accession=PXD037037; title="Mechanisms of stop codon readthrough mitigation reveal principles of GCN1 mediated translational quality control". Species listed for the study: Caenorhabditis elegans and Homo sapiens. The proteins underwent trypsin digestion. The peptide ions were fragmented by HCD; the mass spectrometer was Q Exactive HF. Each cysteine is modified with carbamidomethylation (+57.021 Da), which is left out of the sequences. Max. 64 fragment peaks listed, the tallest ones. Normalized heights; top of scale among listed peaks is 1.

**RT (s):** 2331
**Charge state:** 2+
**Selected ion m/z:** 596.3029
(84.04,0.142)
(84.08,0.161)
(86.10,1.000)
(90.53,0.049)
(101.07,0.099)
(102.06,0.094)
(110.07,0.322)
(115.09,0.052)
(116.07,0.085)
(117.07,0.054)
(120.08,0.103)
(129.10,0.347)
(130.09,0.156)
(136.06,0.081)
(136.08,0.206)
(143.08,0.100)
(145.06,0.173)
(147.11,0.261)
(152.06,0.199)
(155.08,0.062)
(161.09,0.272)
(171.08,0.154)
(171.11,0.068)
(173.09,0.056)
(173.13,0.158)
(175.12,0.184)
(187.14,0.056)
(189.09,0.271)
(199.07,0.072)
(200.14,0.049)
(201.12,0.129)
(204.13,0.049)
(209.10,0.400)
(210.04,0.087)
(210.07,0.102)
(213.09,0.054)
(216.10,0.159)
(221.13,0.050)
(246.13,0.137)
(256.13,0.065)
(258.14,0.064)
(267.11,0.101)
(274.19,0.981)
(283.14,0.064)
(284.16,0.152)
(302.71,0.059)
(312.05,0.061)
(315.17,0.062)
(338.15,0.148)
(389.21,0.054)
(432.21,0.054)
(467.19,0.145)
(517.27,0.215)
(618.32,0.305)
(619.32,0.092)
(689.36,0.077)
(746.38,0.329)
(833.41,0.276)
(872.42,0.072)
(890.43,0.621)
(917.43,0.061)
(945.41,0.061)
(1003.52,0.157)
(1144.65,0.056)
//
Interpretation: TSLGSGATGADVR, very strong, 99%
Theoretical neutral mass: 1190.5891 Da
Matched intensity: 58%
Bond coverage: 10 of 12
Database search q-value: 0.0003
Source protein: PDZ domain-containing protein (lim-8, Q8MNT0)
Position in protein: 1065-1077
Measured neutral mass: 1190.591 Da
Annotation:
86.10  L/I immonium
274.19  y2
890.43  y10
746.38  y8
618.32  y6
833.41  y9
161.09  a2
189.09  b2
517.27  y5
175.12  y1
145.06  internal-GS
216.10  internal-SGA
173.13  internal-SL-CO
1003.52  y11
171.08  b2-H2O
284.16  b3-H2O
201.12  internal-SL
689.36  y7
872.42  y10-H2O
171.11  internal-LG
258.14  internal-SLG
155.08  internal-AT-H2O
315.17  internal-LGSG
173.09  internal-AT
389.21  y3
117.07  internal-GS-CO